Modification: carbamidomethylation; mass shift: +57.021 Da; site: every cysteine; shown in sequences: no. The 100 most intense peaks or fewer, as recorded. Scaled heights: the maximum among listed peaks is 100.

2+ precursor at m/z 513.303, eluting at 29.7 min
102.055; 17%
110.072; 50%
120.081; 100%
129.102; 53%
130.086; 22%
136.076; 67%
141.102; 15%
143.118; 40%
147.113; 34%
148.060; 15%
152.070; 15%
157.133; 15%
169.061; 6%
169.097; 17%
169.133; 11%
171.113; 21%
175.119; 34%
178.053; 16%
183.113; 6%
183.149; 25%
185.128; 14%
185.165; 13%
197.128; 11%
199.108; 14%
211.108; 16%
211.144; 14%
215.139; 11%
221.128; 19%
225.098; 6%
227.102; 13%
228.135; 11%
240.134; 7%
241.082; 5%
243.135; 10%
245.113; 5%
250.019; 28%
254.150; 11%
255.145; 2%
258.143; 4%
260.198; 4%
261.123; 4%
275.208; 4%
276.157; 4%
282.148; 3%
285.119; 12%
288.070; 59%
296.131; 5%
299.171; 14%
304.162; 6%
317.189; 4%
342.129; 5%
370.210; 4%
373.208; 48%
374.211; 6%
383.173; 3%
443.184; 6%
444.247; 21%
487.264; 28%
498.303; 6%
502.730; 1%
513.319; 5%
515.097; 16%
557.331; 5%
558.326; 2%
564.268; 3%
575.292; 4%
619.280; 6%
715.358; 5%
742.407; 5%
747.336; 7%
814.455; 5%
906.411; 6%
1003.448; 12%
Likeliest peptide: AVINAIAPEK, probability 99%
PTMs: none
Intensity explained: 25%
Cleavages seen: 7 of 9
Organism: Mus musculus
Cleavage: one end was not made by the enzyme
Residues the ladder does not order: A1-V2, N4-A5
Fragment ions:
129.102	y1-H2O
373.208	y3
143.118	a2
147.113	y1
130.086	y1-NH3
444.247	y4
171.113	b2
102.055	immonium E
374.211	y3 isotope
742.407	y7
557.331	y5
258.143	y2-H2O
276.157	y2

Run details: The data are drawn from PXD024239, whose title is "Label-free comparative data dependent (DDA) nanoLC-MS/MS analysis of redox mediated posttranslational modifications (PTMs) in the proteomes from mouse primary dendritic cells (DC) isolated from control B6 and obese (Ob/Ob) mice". Source species: Mus musculus. The digesting enzyme was trypsin. Instrument used: Q Exactive HF.